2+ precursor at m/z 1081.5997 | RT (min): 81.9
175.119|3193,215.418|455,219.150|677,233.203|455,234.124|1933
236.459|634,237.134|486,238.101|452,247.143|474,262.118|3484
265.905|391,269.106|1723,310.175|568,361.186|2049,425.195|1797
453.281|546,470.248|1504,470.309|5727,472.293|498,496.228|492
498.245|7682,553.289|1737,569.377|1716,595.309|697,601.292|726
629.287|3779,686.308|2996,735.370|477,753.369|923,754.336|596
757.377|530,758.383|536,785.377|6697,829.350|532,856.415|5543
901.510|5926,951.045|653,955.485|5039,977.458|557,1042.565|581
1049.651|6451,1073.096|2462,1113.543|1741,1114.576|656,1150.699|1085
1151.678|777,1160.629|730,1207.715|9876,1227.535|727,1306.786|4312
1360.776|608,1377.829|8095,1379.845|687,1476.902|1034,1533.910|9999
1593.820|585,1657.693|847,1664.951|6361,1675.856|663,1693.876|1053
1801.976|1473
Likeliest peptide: NFVHMGVAVGTPNGLVVPVVR
Match confidence: confident
Formula: C98H160N28O25S; Error: +0.8 ppm; Intensity explained: 87%; Bond coverage: 13 of 20; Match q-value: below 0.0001; Source protein: Dihydrolipoyllysine-residue succinyltransferase component of 2-oxoglutarate dehydrogenase complex (Pden_0554, A1AZH2); Residues: 370-390; Species: Paracoccus denitrificans; Residues the ladder does not order: N1-F2, P12-V16, P18-V20
Assignments:
175.119: y(1)
219.150: int(FV-CO)
234.124: a(2)
237.134: int(VH)
247.143: int(FV)
262.118: b(2)
269.106: int(HM)
361.186: b(3)
425.195: int(VHMG)
453.281: y(4)-NH3
470.248: a(4)
470.309: y(4)
498.245: b(4)
569.377: y(5)
601.292: a(5)
629.287: b(5)
686.308: b(6)
757.377: a(7)
785.377: b(7)
856.415: b(8)
901.510: y(18)^2+
951.045: y(19)^2+
955.485: b(9)
1049.651: y(10)
1073.096: precursor-NH3^2+
1113.543: b(11)
1150.699: y(11)
1207.715: y(12)
1306.786: y(13)
1377.829: y(14)
1476.902: y(15)
1533.910: y(16)
1593.820: b(16)
1664.951: y(17)
1675.856: b(17)-NH3

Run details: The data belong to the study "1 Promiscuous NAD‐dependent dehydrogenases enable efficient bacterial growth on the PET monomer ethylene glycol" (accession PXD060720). The sample was prepared from Paracoccus denitrificans SD1. Recorded for this sample: material: cells. The peptides result from digestion with trypsin. Instrument: Orbitrap Exploris 480; fragmentation: HCD.